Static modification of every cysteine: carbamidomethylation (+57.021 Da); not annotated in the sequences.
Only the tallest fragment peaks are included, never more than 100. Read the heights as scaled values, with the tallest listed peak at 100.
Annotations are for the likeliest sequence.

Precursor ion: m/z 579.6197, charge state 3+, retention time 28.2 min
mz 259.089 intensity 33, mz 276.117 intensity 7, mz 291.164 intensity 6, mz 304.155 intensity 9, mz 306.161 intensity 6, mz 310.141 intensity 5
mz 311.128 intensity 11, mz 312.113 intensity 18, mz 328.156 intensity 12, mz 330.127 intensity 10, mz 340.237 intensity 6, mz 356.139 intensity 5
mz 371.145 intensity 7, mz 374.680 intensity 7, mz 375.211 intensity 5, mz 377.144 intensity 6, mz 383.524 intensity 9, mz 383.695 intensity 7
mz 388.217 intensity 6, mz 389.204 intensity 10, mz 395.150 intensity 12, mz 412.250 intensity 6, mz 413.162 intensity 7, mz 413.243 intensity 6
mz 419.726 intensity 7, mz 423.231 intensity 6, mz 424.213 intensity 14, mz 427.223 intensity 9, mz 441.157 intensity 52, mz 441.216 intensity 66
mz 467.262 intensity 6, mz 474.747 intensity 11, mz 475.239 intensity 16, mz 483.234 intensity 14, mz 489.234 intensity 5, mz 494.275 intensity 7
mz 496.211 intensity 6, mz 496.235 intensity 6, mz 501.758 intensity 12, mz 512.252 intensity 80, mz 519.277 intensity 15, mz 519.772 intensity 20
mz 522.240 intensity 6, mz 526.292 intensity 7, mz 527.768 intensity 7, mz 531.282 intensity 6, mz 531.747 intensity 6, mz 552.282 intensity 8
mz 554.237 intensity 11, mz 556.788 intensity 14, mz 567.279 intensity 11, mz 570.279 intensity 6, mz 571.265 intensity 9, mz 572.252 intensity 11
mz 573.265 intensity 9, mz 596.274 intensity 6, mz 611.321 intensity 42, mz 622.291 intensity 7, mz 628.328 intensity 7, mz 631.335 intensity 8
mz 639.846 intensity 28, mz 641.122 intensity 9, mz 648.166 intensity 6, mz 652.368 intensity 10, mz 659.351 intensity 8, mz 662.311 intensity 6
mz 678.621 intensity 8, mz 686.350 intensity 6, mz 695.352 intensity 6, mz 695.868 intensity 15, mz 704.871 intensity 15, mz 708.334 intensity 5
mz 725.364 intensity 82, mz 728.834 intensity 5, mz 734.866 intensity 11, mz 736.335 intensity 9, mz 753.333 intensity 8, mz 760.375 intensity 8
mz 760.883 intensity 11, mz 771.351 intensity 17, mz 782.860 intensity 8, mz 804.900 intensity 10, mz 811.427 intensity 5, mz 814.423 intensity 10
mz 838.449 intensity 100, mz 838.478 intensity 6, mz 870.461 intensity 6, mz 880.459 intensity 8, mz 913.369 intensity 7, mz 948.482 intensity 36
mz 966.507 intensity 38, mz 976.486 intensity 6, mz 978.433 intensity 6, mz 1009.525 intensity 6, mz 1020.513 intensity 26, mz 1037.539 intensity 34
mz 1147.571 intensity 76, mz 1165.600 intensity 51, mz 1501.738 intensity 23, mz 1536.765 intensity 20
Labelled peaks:
y2 +ER 304.155
y3 +H 441.216
y4 +A 512.252
y5 +V 611.321
y5++ 306.161
y6 +N 725.364
y7 +L 838.449
y7++ 419.726
y8 +Q 966.507
y9 +A 1037.539
y9++ 519.277
y10 +Q 1165.600
y11++ +L 639.846
y13 +EE 1536.765
b3 +EAE 330.127
b5 +EL 572.252
b7 +QA 771.351
y6-NH3 708.334
y8-H2O 948.482
y8-H2O++ 474.747
y8-NH3++ 475.239
y9-NH3 1020.513
y11-NH3++ 631.335
y12-H2O++ 695.352
y13-NH3++ 760.375
b3-H2O 312.113
b4-H2O 441.157
b5-H2O 554.237
b7-H2O 753.333
internal EE 259.089
internal QAQ 328.156
y13-NH3++ M+1 760.883
Sequence: EAEELQAQLNVAHER [very high, 99%]
Elemental formula: C72H117N23O27
Calculated mass: 1735.8489 Da
Intensity explained: 58%
Bonds covered: 12 of 14
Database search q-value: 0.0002
Taxon: Mus musculus
Measured neutral mass: 1735.837 Da
Order not shown by the fragments: E1-A2, E14-R15

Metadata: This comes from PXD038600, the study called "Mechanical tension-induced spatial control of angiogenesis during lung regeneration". The sample material stems from Mus musculus. Conditions of this sample: strain: C57BL/6; material: lung; extract: extracellular matrix. Digestion was done with trypsin. Source instrument: Q Exactive HF.